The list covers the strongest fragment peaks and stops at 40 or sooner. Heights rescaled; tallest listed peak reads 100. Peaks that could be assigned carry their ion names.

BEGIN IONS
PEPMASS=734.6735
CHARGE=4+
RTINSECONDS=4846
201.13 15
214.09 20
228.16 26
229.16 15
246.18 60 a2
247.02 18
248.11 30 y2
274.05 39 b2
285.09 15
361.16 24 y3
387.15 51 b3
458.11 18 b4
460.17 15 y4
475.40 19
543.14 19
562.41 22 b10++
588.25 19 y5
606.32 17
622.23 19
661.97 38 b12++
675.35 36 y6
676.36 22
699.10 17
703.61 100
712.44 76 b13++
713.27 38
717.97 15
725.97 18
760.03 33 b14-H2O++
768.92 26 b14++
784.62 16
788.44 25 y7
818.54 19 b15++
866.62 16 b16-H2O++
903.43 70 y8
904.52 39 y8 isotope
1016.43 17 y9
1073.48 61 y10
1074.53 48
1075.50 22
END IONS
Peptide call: C(cam)LLAGIRPEIAQTIVNLGIDLSQVITK, near certain
Molecular formula: C130H227N35O39S
Error: +2.5 ppm
Backbone bonds with an ion: 17 of 26
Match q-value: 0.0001
Taxon: Bacillus subtilis

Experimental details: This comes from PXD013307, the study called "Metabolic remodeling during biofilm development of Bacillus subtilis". Sample: Bacillus subtilis subsp. subtilis NCIB 3610 = ATCC 6051 = DSM 10. Recorded for this sample: strain: NCIB 3610; material: pellicle biofilm cells; time: 28 h. Proteolysis: trypsin. How were the ions fragmented? By HCD. Fragment masses are of low resolution, good to about 0.5 m/z.